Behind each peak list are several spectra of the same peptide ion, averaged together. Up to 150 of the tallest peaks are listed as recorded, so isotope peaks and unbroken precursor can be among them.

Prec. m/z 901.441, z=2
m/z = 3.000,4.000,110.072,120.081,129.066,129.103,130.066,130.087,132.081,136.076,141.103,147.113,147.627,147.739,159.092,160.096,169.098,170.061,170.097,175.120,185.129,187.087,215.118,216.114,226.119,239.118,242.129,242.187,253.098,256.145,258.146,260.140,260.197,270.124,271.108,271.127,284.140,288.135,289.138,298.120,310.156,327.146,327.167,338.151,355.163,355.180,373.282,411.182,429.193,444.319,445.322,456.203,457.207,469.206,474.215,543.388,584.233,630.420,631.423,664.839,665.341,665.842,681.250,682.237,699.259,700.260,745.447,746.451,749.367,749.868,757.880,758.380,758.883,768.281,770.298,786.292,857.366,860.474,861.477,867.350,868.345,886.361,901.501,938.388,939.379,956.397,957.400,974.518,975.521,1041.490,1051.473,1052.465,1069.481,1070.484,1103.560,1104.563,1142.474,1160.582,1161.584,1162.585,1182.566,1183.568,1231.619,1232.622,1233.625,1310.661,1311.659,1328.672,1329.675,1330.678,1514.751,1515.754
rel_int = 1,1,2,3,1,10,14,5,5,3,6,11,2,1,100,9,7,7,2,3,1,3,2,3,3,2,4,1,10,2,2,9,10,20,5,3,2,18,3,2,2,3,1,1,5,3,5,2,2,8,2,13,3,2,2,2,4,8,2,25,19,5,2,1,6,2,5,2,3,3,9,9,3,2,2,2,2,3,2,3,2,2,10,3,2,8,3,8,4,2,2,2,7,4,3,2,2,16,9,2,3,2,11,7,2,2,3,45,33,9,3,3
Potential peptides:
1) WTWPAGENDDSVALLK (near certain, 99%)
Molecular formula: C82H120N20O26 | Calculated mass: 1800.8683 Da | Cleavages seen: 14 of 15 | Stretches of unproven order: W1-T2
Labelled peaks:
| m/z | ion |
|---|---|
| 129.066 | internal AG |
| 129.103 | y1-H2O |
| 130.087 | y1-NH3 |
| 141.103 | internal PA-CO |
| 147.113 | y1 |
| 159.092 | immonium W |
| 160.096 | immonium W 13C |
| 169.098 | internal PA |
| 185.129 | internal AL |
| 226.119 | internal PAG |
| 242.187 | y2-H2O |
| 256.145 | internal WP-CO |
| 258.146 | internal SVA |
| 260.140 | a2 |
| 260.197 | y2 |
| 270.124 | b2-H2O |
| 271.127 | b2-H2O 13C |
| 284.140 | internal WP |
| 288.135 | b2 |
| 289.138 | b2 13C |
| 355.163 | internal PAGE |
| 355.180 | internal WPA |
| 373.282 | y3 |
| 444.319 | y4 |
| 445.322 | y4 13C |
| 456.203 | b3-H2O |
| 457.207 | b3-H2O 13C |
| 469.206 | internal PAGEN |
| 474.215 | b3 |
| 543.388 | y5 |
| 584.233 | internal PAGEND |
| 630.420 | y6 |
| 631.423 | y6 13C |
| 664.839 | y13^2+ |
| 665.341 | y13^2+ 13C |
| 665.842 | y13^2+ 13C2 |
| 745.447 | y7 |
| 746.451 | y7 13C |
| 749.367 | y14-NH3^2+ |
| 749.868 | y14-NH3^2+ 13C |
| 757.880 | y14^2+ |
| 758.380 | y14^2+ 13C |
| 758.883 | y14^2+ 13C2 |
| 860.474 | y8 |
| 861.477 | y8 13C |
| 974.518 | y9 |
| 975.521 | y9 13C |
| 1103.560 | y10 |
| 1104.563 | y10 13C |
| 1160.582 | y11 |
| 1161.584 | y11 13C |
| 1162.585 | y11 13C2 |
| 1231.619 | y12 |
| 1232.622 | y12 13C |
| 1233.625 | y12 13C2 |
| 1310.661 | y13-H2O |
| 1311.659 | y13-H2O 13C |
| 1328.672 | y13 |
| 1329.675 | y13 13C |
| 1330.678 | y13 13C2 |
| 1514.751 | y14 |
| 1515.754 | y14 13C |

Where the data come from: Sampled organism(s): Escherichia coli. How were the ions fragmented? By HCD.